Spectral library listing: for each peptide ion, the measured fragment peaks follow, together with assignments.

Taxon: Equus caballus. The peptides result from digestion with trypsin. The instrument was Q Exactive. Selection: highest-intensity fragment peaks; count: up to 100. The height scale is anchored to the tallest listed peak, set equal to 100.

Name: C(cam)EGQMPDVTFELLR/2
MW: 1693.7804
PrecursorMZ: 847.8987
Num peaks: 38
101.072 9 immonium Q
104.053 5 immonium M
110.072 8
120.081 11 immonium F
129.066 12
129.102 7
136.076 7
141.066 3
163.112 6
175.119 24 y1
185.092 8 int PD-CO
186.088 67 int GQ
213.087 21 int PD
245.059 4
273.055 33
288.204 5 y2
312.065 5
312.156 6 int PDV
329.092 9 b3-H2O
330.076 31
347.103 41 b3
395.193 5
401.287 8 y3
413.203 4 int PDVT
430.140 10
440.123 9
449.208 5
458.135 50 b4-NH3
496.150 5
530.331 6 y4
589.175 7 b5-NH3
677.399 6 y5
689.313 6 int PDVTFE
778.447 19 y6
877.515 24 y7
992.544 10 y8
1089.595 100 y9
1220.634 8 y10
Match probability: 0.99